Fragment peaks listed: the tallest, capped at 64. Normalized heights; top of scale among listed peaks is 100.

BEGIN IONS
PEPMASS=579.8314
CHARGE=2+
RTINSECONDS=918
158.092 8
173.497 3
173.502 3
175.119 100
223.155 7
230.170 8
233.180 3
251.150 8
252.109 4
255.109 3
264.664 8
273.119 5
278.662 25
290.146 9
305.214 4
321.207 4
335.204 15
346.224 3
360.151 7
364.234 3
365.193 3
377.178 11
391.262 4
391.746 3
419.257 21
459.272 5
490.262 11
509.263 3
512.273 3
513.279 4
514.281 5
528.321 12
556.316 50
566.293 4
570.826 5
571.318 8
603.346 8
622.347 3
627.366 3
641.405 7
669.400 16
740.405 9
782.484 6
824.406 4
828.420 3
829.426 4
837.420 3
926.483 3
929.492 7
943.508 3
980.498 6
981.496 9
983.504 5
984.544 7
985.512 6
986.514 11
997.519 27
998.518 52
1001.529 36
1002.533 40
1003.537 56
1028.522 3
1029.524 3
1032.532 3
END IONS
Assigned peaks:
y1 175.119
y2 290.146
y3 377.178
y4 490.262
y5 603.346
y6 740.405
b1 419.257
b2 556.316
b3 669.400
b4 782.484
b4^2+ 391.746
b6 984.544
y1-17 158.092
y2-17 273.119
y3-17 360.151
a1 391.262
a2 528.321
a3 641.405
precursor-18^2+ 570.826
precursor-17^2+ 571.318
int HI-28 223.155
int HI 251.150
int HII 364.234
whole tag 305.214
First choice: (+304.21)-NHIISDR, 99%
Molecular formula: C43[13C]7H84N14[15N]2O15
Share of listed intensity explained: 45%
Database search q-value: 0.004
Protein: Cullin-4A (Cul4a, B2RYJ3)
Position in protein: 180-186
Species: Rattus norvegicus
Residues the ladder does not order: none

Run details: In terms of species, the sample is from Rattus norvegicus. The sample: material: whole brain. enzyme=trypsin. Instrument: Orbitrap Fusion; fragmentation: HCD.